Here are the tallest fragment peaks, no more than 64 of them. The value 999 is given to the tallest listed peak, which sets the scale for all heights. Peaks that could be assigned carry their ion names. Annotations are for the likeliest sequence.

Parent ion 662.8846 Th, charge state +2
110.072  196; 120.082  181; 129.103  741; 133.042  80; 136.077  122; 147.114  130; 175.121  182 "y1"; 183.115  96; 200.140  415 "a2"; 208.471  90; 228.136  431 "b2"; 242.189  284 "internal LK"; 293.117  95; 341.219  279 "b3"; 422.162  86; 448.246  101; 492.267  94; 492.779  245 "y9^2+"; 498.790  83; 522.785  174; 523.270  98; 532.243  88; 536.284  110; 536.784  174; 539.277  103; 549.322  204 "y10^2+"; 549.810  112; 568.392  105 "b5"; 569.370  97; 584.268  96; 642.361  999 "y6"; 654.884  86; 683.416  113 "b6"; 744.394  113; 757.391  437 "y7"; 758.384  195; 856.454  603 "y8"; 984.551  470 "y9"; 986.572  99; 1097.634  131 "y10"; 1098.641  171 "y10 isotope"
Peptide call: NLLKVDPAVAER
Assignment confidence: near certain
Formula: C58H101N17O18; Monoisotopic mass: 1323.7510 Da; Matched intensity: 58%; Backbone bonds with an ion: 6 of 11; Source protein: methylmalonyl-CoA mutase (SAMN02745219_00420, A0A1M6BJS7); Location: 477-488; Precursor neutral mass: 1323.755 Da; Order not fixed by the main ion series: N1-L2, P7-E11

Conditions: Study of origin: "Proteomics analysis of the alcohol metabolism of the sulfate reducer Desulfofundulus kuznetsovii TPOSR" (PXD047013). The sample comes from Desulfofundulus sp. TPOSR. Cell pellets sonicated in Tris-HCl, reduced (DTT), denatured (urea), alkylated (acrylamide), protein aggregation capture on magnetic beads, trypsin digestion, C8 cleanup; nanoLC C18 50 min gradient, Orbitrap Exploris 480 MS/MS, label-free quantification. Conditions of this sample: strain: TPOSR (DSM 110707); genome: GCF_011393055.1; material: cells; treatment: methanol (20 mM) as electron donor; time: mid-exponential phase. Digestion was done with trypsin. The instrument in this experiment was Orbitrap Exploris 480; ions were fragmented by HCD.